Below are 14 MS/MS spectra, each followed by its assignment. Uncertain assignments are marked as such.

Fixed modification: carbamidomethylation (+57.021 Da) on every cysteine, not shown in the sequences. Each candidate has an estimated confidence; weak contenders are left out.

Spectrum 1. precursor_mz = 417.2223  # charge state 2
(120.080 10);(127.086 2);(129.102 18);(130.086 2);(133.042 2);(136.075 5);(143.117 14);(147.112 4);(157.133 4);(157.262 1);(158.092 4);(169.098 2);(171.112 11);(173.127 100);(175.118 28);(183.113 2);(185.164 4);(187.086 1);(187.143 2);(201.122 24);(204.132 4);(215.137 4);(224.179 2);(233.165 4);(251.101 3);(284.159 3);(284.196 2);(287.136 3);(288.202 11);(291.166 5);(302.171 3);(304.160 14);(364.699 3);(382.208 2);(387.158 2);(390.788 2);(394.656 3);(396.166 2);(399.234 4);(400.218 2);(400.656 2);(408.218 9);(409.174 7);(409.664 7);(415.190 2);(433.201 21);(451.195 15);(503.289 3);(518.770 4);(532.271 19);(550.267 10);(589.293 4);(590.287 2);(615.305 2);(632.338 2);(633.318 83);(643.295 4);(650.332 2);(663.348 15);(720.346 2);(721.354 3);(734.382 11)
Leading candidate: SLTVEER
Estimated probability: 80%
Annotation:
m/z 175.118: y1 +R
m/z 304.160: y2 +E
m/z 433.201: y3 +E
m/z 532.271: y4 +V
m/z 633.318: y5 +T
m/z 201.122: b2 +SL
m/z 302.171: b3 +T
m/z 158.092: y1-NH3
m/z 287.136: y2-NH3
m/z 415.190: y3-H2O
m/z 615.305: y5-H2O
m/z 364.699: y6-H2O^2
m/z 183.113: b2-H2O
m/z 284.159: b3-H2O
m/z 173.127: a2
m/z 408.218: prec-H2O^2
m/z 187.143: int(LT-CO)
m/z 215.137: int(LT)

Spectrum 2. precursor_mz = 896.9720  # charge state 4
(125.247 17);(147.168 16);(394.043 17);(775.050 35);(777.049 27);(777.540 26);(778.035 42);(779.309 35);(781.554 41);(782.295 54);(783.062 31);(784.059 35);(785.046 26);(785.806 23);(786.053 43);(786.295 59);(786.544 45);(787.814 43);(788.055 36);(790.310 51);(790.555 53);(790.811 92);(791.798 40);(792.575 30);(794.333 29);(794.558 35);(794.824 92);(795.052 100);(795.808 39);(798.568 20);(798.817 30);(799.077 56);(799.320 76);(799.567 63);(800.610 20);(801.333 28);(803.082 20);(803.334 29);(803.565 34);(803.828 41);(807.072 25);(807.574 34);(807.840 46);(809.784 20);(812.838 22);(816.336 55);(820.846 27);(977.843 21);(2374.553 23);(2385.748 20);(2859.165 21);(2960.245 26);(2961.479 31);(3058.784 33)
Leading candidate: no confident match

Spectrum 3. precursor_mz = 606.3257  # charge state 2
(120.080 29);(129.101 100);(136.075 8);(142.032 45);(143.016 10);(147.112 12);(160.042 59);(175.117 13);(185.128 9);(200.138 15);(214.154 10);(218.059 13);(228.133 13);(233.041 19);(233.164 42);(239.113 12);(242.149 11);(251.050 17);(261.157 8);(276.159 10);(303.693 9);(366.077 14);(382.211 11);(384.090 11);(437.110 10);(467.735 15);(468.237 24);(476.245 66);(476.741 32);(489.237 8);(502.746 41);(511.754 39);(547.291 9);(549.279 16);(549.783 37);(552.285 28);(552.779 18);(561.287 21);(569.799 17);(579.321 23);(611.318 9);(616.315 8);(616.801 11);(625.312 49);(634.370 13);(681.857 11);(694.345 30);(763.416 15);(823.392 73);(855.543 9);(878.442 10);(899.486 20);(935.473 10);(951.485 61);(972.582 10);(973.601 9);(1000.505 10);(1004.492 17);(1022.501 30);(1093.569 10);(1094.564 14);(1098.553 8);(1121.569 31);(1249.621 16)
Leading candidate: LFKEDQIYR
Estimated probability: 95%
Protein match: Glucose-6-phosphate 1-dehydrogenase (gspd-1, Q27464) | Protein positions: 196-204 | Order taken from the database: Q6-Y8
Annotation:
m/z 175.117: y1 +R
m/z 579.321: y4 +QIY
m/z 694.345: y5 +D
m/z 823.392: y6 +E
m/z 951.485: y7 +K
m/z 476.245: y7^2
m/z 1098.553: y8 +F
m/z 549.783: y8^2
m/z 261.157: b2 +LF
m/z 467.735: y7-NH3^2
m/z 233.164: a2
m/z 120.080: Imm-F
m/z 136.075: Imm-Y

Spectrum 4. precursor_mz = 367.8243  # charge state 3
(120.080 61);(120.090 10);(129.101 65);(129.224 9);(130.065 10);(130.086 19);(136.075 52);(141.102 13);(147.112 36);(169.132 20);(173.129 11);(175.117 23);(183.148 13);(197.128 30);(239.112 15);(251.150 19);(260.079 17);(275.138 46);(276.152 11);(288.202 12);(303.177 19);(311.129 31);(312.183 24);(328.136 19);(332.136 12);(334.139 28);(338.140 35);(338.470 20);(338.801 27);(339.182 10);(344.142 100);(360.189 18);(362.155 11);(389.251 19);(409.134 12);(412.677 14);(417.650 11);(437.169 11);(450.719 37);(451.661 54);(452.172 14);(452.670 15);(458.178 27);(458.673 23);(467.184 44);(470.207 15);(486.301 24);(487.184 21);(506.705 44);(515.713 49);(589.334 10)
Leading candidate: unidentified

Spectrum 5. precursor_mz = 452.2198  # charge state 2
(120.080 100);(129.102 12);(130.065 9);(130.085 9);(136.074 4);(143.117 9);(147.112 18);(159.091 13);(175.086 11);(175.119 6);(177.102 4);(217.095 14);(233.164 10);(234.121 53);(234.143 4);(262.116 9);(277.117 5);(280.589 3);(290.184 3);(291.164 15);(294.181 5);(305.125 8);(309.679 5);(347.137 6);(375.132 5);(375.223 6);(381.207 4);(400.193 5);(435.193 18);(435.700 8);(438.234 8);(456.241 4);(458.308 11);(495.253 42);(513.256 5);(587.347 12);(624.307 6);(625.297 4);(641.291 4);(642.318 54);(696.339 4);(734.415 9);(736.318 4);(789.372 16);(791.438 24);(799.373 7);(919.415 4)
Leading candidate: NFFGFGSK
Estimated probability: 98%
Protein match: Partitioning defective protein 3 (par-3, Q17353) | Protein positions: 1023-1030 | Order taken from the database: N1-F2
Annotation:
m/z 147.112: y1 +K
m/z 234.143: y2 +S
m/z 291.164: y3 +G
m/z 438.234: y4 +F
m/z 495.253: y5 +G
m/z 642.318: y6 +F
m/z 262.116: b2 +NF
m/z 129.102: y1-H2O
m/z 130.085: y1-NH3
m/z 624.307: y6-H2O
m/z 625.297: y6-NH3
m/z 234.121: a2
m/z 120.080: Imm-F

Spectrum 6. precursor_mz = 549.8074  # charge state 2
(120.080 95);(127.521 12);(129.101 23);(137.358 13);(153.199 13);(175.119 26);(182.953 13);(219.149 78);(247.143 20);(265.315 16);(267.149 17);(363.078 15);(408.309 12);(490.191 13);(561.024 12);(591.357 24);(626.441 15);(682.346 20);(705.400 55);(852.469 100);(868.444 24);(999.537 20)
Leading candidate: VFFNGFLVR
Estimated probability: 95%
Protein match: 4'-phosphopantetheine phosphatase (pnk-4, Q18580) | Protein positions: 300-308 | Order taken from the database: G5-V8
Annotation:
m/z 175.119: y1 +R
m/z 591.357: y5
m/z 705.400: y6 +N
m/z 852.469: y7 +F
m/z 999.537: y8 +F
m/z 247.143: b2 +VF
m/z 219.149: a2
m/z 120.080: Imm-F

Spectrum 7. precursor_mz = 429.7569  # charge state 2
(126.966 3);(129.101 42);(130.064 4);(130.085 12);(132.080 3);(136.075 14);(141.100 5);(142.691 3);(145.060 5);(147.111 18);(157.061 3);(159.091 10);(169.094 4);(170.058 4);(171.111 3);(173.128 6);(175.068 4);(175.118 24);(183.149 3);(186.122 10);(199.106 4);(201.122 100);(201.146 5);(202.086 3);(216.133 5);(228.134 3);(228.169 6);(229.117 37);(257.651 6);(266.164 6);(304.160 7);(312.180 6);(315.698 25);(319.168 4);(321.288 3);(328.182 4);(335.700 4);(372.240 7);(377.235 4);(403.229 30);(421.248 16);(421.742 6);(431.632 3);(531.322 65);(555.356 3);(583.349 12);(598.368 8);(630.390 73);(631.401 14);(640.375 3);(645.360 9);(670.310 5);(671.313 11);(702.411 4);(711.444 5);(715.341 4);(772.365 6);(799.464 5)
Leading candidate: DIVKVER
Estimated probability: 95%
Protein match: RuvB-like 2 (ruvb-2, Q9GZH2) | Protein positions: 11-17 | Order taken from the database: none
Annotation:
m/z 175.118: y1 +R
m/z 304.160: y2 +E
m/z 403.229: y3 +V
m/z 531.322: y4 +K
m/z 266.164: y4^2
m/z 630.390: y5 +V
m/z 315.698: y5^2
m/z 372.240: y6^2 +I
m/z 229.117: b2 +DI
m/z 328.182: b3 +V
m/z 257.651: y4-NH3^2
m/z 201.122: a2
m/z 228.169: int(VK)

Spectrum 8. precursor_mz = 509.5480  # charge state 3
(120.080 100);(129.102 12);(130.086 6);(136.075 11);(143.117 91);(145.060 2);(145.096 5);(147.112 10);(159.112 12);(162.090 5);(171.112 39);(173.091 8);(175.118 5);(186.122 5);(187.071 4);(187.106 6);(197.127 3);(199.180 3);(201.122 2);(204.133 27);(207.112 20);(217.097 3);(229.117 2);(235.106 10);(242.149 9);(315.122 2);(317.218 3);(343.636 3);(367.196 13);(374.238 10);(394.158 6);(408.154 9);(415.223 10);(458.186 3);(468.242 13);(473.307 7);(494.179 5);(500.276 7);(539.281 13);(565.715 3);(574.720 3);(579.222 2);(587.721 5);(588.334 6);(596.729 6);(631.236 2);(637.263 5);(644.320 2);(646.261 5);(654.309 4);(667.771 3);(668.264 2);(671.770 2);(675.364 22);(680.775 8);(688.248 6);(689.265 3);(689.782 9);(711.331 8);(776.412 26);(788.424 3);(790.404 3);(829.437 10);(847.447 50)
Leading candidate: unknown

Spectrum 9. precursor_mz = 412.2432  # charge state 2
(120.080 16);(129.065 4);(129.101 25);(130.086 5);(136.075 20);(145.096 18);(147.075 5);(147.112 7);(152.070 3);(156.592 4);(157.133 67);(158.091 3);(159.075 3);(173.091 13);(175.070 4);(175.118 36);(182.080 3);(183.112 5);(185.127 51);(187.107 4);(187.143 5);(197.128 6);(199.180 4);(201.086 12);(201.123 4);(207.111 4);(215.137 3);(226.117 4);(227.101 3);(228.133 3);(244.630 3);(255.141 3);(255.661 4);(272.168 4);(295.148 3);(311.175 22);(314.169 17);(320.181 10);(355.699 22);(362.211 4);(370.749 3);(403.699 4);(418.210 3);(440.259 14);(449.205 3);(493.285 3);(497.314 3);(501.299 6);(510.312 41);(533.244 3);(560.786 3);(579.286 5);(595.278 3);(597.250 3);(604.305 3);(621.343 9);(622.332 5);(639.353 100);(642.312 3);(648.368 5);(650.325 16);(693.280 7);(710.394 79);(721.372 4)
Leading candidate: LAEVVHR
Estimated probability: 45%
Annotation:
m/z 175.118: y1 +R
m/z 510.312: y4 +VVH
m/z 255.661: y4^2
m/z 639.353: y5 +E
m/z 320.181: y5^2
m/z 710.394: y6 +A
m/z 355.699: y6^2
m/z 185.127: b2 +LA
m/z 314.169: b3 +E
m/z 158.091: y1-NH3
m/z 295.148: y2-NH3
m/z 493.285: y4-NH3
m/z 621.343: y5-H2O
m/z 622.332: y5-NH3
m/z 311.175: y5-H2O^2
m/z 157.133: a2
m/z 173.091: int(AE-CO)
m/z 201.086: int(AE)

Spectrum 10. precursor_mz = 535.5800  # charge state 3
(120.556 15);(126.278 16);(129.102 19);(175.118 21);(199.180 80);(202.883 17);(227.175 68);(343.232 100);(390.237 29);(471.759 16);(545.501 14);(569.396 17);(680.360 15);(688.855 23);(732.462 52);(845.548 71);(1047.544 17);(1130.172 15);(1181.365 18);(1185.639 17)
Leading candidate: none found

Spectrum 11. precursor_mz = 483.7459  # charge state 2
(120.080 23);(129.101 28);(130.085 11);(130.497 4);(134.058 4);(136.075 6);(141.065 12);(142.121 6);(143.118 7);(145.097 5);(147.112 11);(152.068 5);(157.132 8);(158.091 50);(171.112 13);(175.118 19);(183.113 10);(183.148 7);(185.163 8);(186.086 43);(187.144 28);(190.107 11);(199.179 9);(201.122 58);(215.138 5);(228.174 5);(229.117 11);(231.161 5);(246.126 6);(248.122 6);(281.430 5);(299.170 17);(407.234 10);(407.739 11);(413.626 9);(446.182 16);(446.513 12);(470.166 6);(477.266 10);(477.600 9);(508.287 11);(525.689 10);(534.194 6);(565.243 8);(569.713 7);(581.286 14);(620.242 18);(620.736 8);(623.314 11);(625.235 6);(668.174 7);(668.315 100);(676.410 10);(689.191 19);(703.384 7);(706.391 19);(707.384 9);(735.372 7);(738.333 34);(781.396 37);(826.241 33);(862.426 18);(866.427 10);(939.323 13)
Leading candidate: NAISVFCR
Estimated probability: 65%
Annotation:
m/z 175.118: y1 +R
m/z 581.286: y4 +VFC
m/z 668.315: y5 +S
m/z 781.396: y6 +I
m/z 186.086: b2 +NA
m/z 299.170: b3 +I
m/z 158.091: a2
m/z 120.080: Imm-F

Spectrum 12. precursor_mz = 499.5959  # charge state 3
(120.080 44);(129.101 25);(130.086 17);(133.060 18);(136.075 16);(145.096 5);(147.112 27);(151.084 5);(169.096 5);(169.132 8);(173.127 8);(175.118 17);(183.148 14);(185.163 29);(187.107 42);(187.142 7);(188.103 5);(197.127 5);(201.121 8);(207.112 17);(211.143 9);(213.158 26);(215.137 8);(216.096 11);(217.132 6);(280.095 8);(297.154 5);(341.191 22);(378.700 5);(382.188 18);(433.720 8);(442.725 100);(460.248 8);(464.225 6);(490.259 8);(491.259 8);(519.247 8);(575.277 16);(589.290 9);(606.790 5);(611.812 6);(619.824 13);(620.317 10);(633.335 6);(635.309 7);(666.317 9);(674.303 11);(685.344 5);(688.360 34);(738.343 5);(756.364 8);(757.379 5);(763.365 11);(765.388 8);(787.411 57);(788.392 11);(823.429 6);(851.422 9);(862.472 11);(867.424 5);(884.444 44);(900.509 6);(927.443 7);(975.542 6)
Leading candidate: no peptide assigned

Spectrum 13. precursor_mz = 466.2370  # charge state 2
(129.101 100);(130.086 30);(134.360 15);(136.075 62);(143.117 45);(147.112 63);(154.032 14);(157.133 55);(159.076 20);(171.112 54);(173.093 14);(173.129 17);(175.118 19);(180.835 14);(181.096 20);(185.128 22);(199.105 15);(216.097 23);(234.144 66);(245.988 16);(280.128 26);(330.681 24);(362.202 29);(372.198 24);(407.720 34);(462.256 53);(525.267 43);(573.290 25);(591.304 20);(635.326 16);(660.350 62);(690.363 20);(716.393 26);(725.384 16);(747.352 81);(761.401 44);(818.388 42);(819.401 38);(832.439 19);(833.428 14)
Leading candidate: unknown

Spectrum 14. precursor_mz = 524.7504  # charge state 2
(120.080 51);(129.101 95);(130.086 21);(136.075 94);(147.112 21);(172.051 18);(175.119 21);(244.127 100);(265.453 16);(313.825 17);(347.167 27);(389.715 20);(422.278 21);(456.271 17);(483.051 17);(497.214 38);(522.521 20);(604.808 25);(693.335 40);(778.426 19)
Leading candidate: not identified

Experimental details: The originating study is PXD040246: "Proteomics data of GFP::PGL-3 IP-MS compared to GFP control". The sample originates from Caenorhabditis elegans. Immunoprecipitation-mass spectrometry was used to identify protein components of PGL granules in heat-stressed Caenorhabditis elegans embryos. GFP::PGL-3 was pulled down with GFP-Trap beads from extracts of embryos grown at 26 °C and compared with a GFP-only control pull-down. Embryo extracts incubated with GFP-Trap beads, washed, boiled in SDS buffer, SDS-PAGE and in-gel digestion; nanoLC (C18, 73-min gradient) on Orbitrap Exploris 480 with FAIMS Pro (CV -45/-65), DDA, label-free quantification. Sample details: material: embryos; treatment: heat stress (26 °C); extract: GFP-Trap immunoprecipitation. Digestion enzyme: trypsin. The measurements used Orbitrap Exploris 480 as the mass spectrometer and HCD for fragmentation.